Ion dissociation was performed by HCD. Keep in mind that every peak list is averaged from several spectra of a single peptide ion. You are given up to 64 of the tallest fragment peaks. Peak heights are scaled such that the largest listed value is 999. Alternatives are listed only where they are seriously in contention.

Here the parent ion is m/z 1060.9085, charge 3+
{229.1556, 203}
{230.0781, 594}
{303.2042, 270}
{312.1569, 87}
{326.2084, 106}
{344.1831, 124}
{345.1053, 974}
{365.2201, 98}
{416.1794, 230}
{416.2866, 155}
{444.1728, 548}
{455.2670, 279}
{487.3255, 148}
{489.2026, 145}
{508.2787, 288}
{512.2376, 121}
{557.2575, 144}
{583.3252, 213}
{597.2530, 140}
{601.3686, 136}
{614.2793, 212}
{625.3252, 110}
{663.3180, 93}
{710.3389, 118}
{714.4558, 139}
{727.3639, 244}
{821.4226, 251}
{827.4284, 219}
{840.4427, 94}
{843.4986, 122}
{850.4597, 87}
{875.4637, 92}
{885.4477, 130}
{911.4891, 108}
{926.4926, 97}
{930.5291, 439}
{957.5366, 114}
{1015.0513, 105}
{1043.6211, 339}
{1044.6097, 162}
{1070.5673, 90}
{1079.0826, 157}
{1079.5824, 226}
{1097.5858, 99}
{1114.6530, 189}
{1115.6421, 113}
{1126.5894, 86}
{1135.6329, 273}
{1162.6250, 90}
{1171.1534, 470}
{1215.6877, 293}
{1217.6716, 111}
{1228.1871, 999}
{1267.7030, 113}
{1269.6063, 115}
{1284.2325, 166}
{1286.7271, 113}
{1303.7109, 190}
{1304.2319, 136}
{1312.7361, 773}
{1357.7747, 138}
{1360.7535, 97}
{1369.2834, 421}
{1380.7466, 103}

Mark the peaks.
229.1556 y2-NH3, 230.0781 b2, 303.2042 y3, 345.1053 b3, 416.1794 a4, 416.2866 y4, 444.1728 b4, 487.3255 y5, 557.2575 b5, 597.2530 b6-NH3, 601.3686 y6, 614.2793 b6, 710.3389 b7-NH3, 714.4558 y7, 727.3639 b7, 840.4427 b8, 843.4986 y8, 850.4597 y17++, 911.4891 b9, 930.5291 y9, 957.5366 y19++, 1015.0513 y20++, 1043.6211 y10, 1044.6097 y10 iso1, 1070.5673 y21-NH3++, 1079.0826 y21++, 1079.5824 y21++ iso1, 1114.6530 y11, 1115.6421 y11 iso1, 1135.6329 y22++, 1162.6250 y23-NH3++, 1171.1534 y23++, 1215.6877 y12, 1284.2325 y25++, 1286.7271 y13, 1304.2319 y26-NH3++, 1312.7361 y26++, 1357.7747 y14, 1360.7535 y27-NH3++, 1369.2834 y27++

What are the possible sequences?
NDDVLGIIALQDTLRADAATAISELNALGVK (confidence 99%)

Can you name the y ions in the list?
y3, y4, y5, y6, y7, y8, y9, y10, y11, y12, y13, y14, y17, y19, y20, y21, y22, y23, y25, y26 and y27.